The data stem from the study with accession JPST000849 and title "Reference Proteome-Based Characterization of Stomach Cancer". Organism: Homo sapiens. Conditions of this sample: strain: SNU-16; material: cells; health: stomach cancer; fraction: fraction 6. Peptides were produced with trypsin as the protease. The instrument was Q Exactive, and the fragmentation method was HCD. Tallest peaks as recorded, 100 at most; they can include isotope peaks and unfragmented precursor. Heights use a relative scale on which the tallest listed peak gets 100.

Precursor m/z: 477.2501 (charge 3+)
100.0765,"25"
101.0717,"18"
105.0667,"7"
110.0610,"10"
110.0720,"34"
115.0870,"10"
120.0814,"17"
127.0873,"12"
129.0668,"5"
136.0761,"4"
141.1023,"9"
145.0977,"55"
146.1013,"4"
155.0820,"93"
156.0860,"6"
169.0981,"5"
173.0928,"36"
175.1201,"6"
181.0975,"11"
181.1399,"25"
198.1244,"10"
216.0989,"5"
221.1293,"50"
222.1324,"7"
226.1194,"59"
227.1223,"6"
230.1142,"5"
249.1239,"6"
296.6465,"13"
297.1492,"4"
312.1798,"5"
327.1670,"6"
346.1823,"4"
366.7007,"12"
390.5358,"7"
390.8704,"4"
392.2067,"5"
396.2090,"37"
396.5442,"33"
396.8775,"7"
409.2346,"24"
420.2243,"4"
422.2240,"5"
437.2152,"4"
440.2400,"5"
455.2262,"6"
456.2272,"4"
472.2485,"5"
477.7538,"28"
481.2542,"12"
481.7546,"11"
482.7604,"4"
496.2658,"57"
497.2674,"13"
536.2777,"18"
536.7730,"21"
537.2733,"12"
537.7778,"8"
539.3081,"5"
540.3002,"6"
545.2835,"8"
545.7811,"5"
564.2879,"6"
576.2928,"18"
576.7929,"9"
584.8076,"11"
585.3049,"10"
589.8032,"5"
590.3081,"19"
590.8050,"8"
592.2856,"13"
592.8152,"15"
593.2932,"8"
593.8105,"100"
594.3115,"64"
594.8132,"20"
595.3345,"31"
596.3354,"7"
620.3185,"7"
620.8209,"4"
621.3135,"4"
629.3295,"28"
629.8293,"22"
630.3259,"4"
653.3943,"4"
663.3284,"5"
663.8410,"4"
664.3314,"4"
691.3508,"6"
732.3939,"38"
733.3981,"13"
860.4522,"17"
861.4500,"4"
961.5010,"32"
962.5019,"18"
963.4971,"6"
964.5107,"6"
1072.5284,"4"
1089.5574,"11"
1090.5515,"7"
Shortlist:
  ATAPQTQHVSPMR(+6) (99%)
Modified residues: a heavy SILAC label on R13 | Intensity explained: 75% | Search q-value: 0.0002 | From protein: Elongation factor 1-delta (EEF1D, P29692) | Location: 124-136
Peak annotations: immonium Q 101.0717, immonium H 110.0720, int(AP-CO) 141.1023, a2 145.0977, a2 isotope 146.1013, b2-H2O 155.0820, b2-H2O isotope 156.0860, int(AP) 169.0981, b2 173.0928, y1 181.1399, b3-H2O 226.1194, b3-H2O isotope 227.1223, int(QT) 230.1142, y2 312.1798, int(PQT) 327.1670, y6++ 366.7007, y3-NH3 392.2067, y10+++ 396.2090, y10+++ isotope 396.5442, y10+++ 2nd isotope 396.8775, y3 409.2346, int(PQTQ) 455.2262, int(PQTQ) isotope 456.2272, y8-H2O++ 472.2485, y8++ 481.2542, y8++ isotope 481.7546, y4 496.2658, y4 isotope 497.2674, y9-H2O++ 536.2777, y9-NH3++ 536.7730, y9-NH3++ isotope 537.2733, y9-NH3++ 2nd isotope 537.7778, y9++ 545.2835, y9++ isotope 545.7811, y10-H2O++ 584.8076, y10-H2O++ isotope 585.3049, int(PQTQH) 592.2856, int(PQTQH) isotope 593.2932, y10++ 593.8105, y10++ isotope 594.3115, y10++ 2nd isotope 594.8132, y5 595.3345, y5 isotope 596.3354, y11-H2O++ 620.3185, y11-H2O++ isotope 620.8209, y11++ 629.3295, y11++ isotope 629.8293, y11++ 2nd isotope 630.3259, int(PQTQHV) 691.3508, y6 732.3939, y6 isotope 733.3981, y7 860.4522, y7 isotope 861.4500, y8 961.5010, y8 isotope 962.5019, y8 2nd isotope 963.4971, y9-NH3 1072.5284, y9 1089.5574, y9 isotope 1090.5515